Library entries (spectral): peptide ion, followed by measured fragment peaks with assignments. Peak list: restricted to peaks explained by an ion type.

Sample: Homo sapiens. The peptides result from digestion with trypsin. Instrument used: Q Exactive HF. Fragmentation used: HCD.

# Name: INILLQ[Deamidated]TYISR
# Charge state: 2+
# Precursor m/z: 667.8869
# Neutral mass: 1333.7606
  136.0766 100 imm Y
  228.1359 62 b2
  313.2244 10 a3
  768.3828 26 y6
  881.4675 29 y7
  994.5541 12 y8
  1221.6810 58 y10
Match probability: 0.95

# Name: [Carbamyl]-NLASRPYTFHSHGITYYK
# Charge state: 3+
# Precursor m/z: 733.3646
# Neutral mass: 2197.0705
  120.0813 31 imm F
  129.1025 48 y1-H2O
  130.0866 45 y1-NH3
  136.0759 100 imm Y
  147.1129 48 y1
  158.0565 34 b1
  225.0991 15 internal HS
  237.1225 9 y3²⁺
  271.1421 17 b2
  310.1765 38 y2
  342.1787 10 b3
  473.2412 11 y3
  574.2911 9 y4
  585.3108 8 b5
  744.3979 17 y6
  756.3591 9 b13²⁺
  845.4312 8 b7
  854.4289 11 b15-H2O²⁺
  854.9279 13 b15-NH3²⁺
  881.4547 12 y7
  946.4741 17 b8
  968.4880 19 y8
  1065.5452 21 a9
  1093.5442 34 b9
  1230.6108 17 b10
  1317.6359 10 b11
Match probability: 0.90